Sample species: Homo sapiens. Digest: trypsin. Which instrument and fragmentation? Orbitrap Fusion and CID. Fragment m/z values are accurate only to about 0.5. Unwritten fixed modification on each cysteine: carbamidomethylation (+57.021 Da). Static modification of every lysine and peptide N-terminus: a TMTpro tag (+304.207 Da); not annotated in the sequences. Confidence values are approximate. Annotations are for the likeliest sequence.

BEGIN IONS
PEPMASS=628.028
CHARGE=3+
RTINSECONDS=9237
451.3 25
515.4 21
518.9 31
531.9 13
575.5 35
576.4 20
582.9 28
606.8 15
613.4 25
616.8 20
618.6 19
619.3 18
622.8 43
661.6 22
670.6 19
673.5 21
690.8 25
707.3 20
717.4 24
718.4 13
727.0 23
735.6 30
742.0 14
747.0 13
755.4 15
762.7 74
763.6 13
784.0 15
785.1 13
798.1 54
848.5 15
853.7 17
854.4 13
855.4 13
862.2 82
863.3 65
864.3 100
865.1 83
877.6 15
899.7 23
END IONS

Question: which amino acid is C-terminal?
That is arginine (R).

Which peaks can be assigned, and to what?
515.4 b6^2+; 670.6 b8^2+; 727.0 b9^2+; 762.7 b10^2+; 798.1 b11^2+

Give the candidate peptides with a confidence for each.
- RPGWVEYFIAALR (95%)

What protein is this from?
Mitochondrial antiviral-signaling protein (MAVS, Q7Z434), residues 65 to 77.